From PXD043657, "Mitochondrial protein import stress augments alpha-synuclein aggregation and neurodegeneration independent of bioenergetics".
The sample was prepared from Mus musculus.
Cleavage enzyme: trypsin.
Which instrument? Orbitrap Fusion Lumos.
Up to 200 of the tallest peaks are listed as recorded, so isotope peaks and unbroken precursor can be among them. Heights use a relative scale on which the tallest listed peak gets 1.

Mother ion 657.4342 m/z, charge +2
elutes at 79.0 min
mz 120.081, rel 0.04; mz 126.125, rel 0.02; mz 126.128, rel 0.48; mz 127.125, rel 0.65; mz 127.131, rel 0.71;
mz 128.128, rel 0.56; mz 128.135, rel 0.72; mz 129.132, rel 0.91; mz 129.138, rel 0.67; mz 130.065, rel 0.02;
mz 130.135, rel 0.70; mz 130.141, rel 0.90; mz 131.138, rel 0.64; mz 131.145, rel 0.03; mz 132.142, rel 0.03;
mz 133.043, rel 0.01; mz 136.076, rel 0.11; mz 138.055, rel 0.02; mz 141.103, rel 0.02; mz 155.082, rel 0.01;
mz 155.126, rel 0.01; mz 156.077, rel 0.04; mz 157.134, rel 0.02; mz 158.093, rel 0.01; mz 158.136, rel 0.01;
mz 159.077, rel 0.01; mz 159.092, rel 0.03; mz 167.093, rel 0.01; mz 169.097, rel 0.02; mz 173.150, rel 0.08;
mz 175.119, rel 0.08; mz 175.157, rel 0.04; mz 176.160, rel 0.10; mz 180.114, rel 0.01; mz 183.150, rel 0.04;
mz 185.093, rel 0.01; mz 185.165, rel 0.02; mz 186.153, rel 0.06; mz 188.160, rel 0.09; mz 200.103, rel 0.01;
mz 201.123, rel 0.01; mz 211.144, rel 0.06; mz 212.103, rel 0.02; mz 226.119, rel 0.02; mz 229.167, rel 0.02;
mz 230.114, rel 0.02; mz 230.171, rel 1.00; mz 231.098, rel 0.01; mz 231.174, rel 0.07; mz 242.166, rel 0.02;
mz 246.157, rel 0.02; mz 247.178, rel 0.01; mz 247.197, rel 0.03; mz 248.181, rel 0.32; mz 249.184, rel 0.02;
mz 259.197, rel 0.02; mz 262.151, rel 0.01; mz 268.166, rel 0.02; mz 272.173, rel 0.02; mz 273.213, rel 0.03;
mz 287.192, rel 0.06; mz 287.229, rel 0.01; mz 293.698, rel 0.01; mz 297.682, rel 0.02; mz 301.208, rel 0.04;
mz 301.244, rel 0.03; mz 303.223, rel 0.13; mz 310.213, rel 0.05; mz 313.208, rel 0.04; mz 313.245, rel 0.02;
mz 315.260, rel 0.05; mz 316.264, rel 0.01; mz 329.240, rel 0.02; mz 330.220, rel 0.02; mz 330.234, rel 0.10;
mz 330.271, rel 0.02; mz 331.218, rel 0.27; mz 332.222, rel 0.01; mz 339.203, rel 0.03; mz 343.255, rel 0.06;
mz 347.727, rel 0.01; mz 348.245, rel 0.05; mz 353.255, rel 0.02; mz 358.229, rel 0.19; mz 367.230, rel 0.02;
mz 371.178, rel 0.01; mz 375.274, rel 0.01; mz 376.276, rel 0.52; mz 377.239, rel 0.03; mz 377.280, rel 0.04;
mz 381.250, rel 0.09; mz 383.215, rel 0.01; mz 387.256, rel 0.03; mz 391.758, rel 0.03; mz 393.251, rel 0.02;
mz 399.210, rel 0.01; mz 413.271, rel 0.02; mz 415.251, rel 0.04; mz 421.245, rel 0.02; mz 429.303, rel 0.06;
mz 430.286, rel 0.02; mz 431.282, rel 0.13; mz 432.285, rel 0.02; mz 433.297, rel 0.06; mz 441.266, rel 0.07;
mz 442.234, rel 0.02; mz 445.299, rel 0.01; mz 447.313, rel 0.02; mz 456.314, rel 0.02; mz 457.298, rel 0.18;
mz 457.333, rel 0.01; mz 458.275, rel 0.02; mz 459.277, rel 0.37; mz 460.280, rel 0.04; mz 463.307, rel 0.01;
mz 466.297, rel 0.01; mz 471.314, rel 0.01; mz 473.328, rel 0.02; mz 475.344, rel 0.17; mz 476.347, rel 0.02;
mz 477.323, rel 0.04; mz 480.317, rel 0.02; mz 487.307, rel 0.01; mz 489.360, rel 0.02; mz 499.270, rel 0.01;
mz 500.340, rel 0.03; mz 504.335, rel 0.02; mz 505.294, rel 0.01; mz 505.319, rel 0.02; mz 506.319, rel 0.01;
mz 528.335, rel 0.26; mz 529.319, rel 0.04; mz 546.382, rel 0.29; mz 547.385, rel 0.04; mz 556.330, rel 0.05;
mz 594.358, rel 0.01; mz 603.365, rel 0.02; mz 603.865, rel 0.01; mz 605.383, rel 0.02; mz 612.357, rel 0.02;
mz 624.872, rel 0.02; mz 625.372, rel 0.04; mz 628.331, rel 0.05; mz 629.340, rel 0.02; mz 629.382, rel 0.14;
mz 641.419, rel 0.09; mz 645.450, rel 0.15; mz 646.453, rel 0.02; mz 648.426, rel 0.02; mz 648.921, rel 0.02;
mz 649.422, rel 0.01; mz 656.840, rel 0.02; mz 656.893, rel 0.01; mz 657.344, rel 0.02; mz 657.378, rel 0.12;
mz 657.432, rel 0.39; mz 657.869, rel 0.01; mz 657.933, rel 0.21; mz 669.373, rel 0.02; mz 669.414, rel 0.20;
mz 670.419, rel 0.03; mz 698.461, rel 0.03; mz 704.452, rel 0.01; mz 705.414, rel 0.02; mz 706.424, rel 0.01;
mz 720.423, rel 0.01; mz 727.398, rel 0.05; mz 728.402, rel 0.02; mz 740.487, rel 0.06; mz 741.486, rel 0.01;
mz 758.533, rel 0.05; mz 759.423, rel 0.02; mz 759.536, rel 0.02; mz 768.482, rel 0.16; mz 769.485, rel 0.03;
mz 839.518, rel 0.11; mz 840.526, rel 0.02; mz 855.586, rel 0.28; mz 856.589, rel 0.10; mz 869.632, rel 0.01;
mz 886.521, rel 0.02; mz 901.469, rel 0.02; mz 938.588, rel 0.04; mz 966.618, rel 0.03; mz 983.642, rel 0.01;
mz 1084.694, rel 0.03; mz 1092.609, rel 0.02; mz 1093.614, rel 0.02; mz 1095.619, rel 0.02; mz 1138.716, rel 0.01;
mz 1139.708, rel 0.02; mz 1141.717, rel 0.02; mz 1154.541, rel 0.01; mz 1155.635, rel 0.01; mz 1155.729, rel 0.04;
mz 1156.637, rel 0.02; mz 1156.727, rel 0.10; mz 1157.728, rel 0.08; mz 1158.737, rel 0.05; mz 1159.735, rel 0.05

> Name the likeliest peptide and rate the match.
(tmt)-TQPLVAVK(tmt) [very high, 99%]

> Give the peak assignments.
tag ion: 230.171
reporter: 129.132
reporter: 130.141
reporter: 128.135
reporter: 127.131
reporter: 130.135
reporter: 129.138
reporter: 127.125
reporter: 131.138
reporter: 128.128
y1: 376.276
reporter: 126.128
parent²⁺: 657.432
b2: 459.277
y3: 546.382
y6: 855.586
b1: 331.218
a3: 528.335
parent²⁺ iso1: 657.933
b4: 669.414
y2: 475.344
b5: 768.482
y4: 645.450
a2: 431.282
a1: 303.223
b6: 839.518
y6 iso1: 856.589
PLVA internal: 381.250
a4: 641.419
b2-H2O: 441.266
tag ion iso1: 231.174
PL internal: 211.144
a5: 740.487
PLV internal: 310.213
b3: 556.330
y5: 758.533
b2 iso1: 460.280
b7: 938.588
PL-CO internal: 183.150
y3 iso1: 547.385
y1 iso1: 377.280
b5 iso1: 769.485
reporter: 131.145
b4 iso1: 670.419
reporter iso1: 132.142
QPL internal: 339.203
y7-NH3: 966.618
y4 iso1: 646.453
y2 iso1: 476.347
b6 iso1: 840.526
y5 iso1: 759.536
reporter: 126.125
a2 iso1: 432.285
parent-H2O²⁺: 648.426
QP internal: 226.119
PLVAV internal: 480.317
y7: 983.642
b1 iso1: 332.222
a5 iso1: 741.486
y2-H2O: 457.333

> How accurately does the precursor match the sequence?
The mass error is +4.1 ppm, as the calculated m/z is 657.4315.

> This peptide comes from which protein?
Sodium/potassium-transporting ATPase subunit beta-2 (Atp1b2, P14231), residues 240 to 247.